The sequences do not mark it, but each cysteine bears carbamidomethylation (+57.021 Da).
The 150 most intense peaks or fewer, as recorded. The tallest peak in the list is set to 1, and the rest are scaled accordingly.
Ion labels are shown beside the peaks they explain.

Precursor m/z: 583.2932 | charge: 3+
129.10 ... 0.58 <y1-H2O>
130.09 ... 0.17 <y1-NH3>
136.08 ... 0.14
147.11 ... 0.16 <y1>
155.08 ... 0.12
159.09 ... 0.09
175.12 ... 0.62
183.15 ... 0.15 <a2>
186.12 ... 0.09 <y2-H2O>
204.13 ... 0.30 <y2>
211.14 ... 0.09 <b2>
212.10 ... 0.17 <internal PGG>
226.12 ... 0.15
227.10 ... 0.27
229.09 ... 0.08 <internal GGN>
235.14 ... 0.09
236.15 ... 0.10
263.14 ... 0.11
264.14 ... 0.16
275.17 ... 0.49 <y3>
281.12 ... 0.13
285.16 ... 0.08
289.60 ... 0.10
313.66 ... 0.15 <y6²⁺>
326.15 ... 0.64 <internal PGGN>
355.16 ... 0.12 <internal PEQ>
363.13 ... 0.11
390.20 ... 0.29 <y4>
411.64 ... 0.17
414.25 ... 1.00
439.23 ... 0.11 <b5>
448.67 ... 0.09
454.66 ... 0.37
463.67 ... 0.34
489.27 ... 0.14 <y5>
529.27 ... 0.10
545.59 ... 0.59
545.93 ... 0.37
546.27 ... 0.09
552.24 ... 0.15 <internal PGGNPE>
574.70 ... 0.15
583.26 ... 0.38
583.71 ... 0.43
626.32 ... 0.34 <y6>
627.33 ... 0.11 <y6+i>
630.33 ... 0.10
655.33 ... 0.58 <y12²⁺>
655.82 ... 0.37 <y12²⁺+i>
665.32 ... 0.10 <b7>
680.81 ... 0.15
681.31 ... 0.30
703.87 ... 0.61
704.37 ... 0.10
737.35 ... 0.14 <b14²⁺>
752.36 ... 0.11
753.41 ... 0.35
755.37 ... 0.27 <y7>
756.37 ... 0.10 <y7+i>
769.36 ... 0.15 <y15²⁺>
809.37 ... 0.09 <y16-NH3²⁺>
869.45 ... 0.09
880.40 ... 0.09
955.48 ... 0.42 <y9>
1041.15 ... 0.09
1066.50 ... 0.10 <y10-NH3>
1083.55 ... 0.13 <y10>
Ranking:
1) LPGGNPEQSIEHVDAGK (99%)
Chemical formula: C74H118N22O27; Precursor error: +2.3 ppm; Share of listed intensity explained: 45%; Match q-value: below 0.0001; Protein's organism: Caulobacter vibrioides; Measured neutral mass: 1746.858 Da

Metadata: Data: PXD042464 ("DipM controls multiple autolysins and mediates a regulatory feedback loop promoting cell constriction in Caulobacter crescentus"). Species: Caulobacter vibrioides. For digestion, trypsin was used. Fragment spectra were generated by HCD and measured on Q Exactive Plus.